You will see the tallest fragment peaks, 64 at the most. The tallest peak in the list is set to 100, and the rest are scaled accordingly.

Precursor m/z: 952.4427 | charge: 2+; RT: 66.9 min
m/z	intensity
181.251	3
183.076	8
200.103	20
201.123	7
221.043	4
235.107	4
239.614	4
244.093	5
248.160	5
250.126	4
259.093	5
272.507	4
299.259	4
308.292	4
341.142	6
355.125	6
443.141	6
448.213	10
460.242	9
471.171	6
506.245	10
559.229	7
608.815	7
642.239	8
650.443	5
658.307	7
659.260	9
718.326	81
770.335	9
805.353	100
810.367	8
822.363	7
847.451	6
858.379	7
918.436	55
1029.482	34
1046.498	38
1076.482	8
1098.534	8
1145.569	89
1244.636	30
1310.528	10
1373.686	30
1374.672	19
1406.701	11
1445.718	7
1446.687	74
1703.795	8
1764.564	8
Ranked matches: {"AQSNEEVVQLSPDEETK picked at isotope +1": "probable, 85%"}
Explained intensity: 67%
Bond coverage: 10 of 16
Protein's organism: Homo sapiens
Stretches of unproven order: A1-Q2, S3-E5, P12-D13, T16-K17
Fragment assignments:
ion	m/z
b2-17	183.076
b2	200.103
int. LS	201.123
int. NE	244.093
y2	248.160
int. EE	259.093
int. PDEE	471.171
y4	506.245
b6-17	642.239
b6	659.260
y6	718.326
y7	805.353
y8	918.436
y9-17	1029.482
y9	1046.498
b10	1098.534
y10	1145.569
y11	1244.636
y12	1373.686
y15	1703.795

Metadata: The biological source of the sample is Homo sapiens. The sample: run type: fraction series; material: cell lysate tryptic digest; method: 2D SCX-RP UHPLC-MS/MS, long gradients; fraction: SCX 10 mM salt step. The sample was digested using trypsin. Tandem mass spectra were obtained by HCD.